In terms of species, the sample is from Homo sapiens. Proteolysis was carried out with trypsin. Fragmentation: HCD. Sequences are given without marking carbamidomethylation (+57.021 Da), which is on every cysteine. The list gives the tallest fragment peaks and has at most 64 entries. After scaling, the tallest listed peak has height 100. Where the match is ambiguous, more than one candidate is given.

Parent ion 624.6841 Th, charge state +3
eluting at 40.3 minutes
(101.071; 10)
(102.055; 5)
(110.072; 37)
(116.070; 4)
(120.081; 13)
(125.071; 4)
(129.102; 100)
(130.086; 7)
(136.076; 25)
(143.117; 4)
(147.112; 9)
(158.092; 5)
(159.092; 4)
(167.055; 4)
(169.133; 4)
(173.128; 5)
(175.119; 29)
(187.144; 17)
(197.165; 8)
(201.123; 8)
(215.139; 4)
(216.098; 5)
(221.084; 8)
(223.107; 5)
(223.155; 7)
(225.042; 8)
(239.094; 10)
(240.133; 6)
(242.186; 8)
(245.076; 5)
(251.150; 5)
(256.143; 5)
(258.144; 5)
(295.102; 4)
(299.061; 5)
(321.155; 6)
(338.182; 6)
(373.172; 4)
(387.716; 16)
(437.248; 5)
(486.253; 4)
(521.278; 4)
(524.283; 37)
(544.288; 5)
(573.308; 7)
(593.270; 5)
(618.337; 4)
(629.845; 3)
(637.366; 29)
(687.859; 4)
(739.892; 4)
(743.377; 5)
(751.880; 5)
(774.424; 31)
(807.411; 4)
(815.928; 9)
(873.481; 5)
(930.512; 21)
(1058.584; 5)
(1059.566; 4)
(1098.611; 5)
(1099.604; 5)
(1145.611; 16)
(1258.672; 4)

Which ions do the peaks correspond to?
101.071: imm Q | 102.055: imm E | 110.072: imm H | 136.076: imm Y | 158.092: y1-NH3 | 173.128: int(IS-CO) | 175.119: y1 | 201.123: int(IS) | 216.098: int(SQ) | 223.155: int(HI-CO) | 240.133: int(KE-H2O) | 242.186: b2 | 245.076: int(ED) | 251.150: int(HI) | 258.144: int(KE) | 321.155: y2-NH3 | 338.182: y2 | 373.172: int(KED) | 387.716: y6++ | 437.248: y3 | 486.253: int(LKED) | 521.278: y9-NH3++ | 524.283: y4 | 544.288: y14+++ | 573.308: y10++ | 618.337: b11++ | 629.845: y11++ | 637.366: y5 | 743.377: y13-NH3++ | 751.880: y13++ | 774.424: y6 | 807.411: y14-NH3++ | 815.928: y14++ | 873.481: y7 | 930.512: y8 | 1058.584: y9 | 1098.611: b10 | 1145.611: y10 | 1258.672: y11

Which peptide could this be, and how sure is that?
#1 KLKEDISQGVHISVYR [firm]